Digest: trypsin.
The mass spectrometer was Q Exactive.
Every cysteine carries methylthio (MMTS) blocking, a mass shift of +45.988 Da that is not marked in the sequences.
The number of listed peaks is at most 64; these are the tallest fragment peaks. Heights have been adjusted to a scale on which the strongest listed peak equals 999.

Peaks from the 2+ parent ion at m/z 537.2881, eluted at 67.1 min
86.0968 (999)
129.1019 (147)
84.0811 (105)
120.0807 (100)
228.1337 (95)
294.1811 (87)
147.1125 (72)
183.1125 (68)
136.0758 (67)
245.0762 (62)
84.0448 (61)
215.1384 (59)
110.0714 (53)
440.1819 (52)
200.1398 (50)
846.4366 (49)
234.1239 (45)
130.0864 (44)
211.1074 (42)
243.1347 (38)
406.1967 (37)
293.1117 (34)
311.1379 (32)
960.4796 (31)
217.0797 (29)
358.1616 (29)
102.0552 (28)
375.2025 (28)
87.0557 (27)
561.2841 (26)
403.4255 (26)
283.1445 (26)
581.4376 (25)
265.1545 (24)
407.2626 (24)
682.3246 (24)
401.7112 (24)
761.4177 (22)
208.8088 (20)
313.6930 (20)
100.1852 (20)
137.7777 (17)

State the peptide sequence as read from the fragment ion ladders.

Precursor neutral mass is 1072.562 Da (m/z 537.2881, charge state 2+).

y series, C-terminal residue first, counted from water plus a proton (19.018):
y1 147.1125: +128.0947 = K
y2 294.1811: +147.0686 = F
y3 407.2626: +113.0815 = L/I
y(n) 846.4366: +439.1740 = a gap, not read here
y(n) 960.4796: +114.0430 = N
How far from the last y ion to MH+? 113.09 = L/I

The b ladder begins at 1.007 (a proton) and is read from the N-terminus:
b2 228.1337: +227.1264 = a gap that could be A + R, or L/I + N, or Q + V
b3 375.2025: +147.0688 = F

Joining the ladders at b 375.2025 and y 407.2626: 292.11 = a gap that could be E + Y

Reading, N- to C-terminus: LNF<gap 292.11>LFK (unresolved stretches are given as masses). L is written for L/I.

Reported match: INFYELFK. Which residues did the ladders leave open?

- YE: calculated 292.106, observed 292.11
The whole peptide comes to 1072.559 Da, against 1072.562 measured.

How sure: 99%
Ion assignments:
84.0448: imm(E-18)
84.0811: imm(K-17)
86.0968: imm(L/I)
87.0557: imm(N)
102.0552: imm(E)
120.0807: imm(F)
129.1019: y1-18
130.0864: y1-17
136.0758: imm(Y)
147.1125: y1
200.1398: a2
211.1074: b2-17
215.1384: EL-28 internal
228.1337: b2
243.1347: EL internal
283.1445: FY-28 internal
293.1117: YE internal
294.1811: y2
311.1379: FY internal
375.2025: b3
406.1967: YEL internal
407.2626: y3
440.1819: FYE internal
846.4366: y6
960.4796: y7